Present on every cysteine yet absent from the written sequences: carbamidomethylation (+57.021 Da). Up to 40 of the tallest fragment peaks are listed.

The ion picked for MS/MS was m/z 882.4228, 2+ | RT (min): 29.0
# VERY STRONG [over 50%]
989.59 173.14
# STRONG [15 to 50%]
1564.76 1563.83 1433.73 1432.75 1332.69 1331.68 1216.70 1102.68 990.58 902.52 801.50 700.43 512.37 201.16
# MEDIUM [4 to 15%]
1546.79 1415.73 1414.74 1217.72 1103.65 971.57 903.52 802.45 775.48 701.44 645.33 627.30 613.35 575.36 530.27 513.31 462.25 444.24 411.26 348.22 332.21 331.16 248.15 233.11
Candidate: TVMTDNLSTTSTTYTK
Assignment confidence: secure
Could also be: none close
Modified residues: none | Formula: C73H122N18O30S | Error: +0.9 ppm | Explained intensity: 92% | Bonds covered: 13 of 15 | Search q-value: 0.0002
Interpreted peaks: 248.15: y2 +TK, 411.26: y3 +Y, 512.37: y4 +T, 613.35: y5 +T, 700.43: y6 +S, 801.50: y7 +T, 902.52: y8 +T, 989.59: y9 +S, 1102.68: y10 +L, 1216.70: y11 +N, 1331.68: y12 +D, 1432.75: y13 +T, 1563.83: y14 +M, 201.16: b2 +TV, 332.21: b3 +M, 775.48: b7, 971.57: y9-H2O, 1414.74: y13-H2O, 1415.73: y13-NH3, 1546.79: y14-NH3, 530.27: b5-H2O, 645.33: b6-NH3, 173.14: a2, 513.31: y4 M+1, 701.44: y6 M+1, 802.45: y7 M+1, 903.52: y8 M+1, 990.58: y9 M+1, 1103.65: y10 M+1, 1217.72: y11 M+1, 1332.69: y12 M+1, 1433.73: y13 M+1, 1564.76: y14 M+1

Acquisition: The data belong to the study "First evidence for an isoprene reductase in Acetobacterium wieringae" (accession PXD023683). The protein sample was treated with trypsin for digestion. Tandem mass spectra were obtained on Orbitrap Fusion Lumos by means of HCD fragmentation. Expect fragment mass errors of up to 0.5 m/z.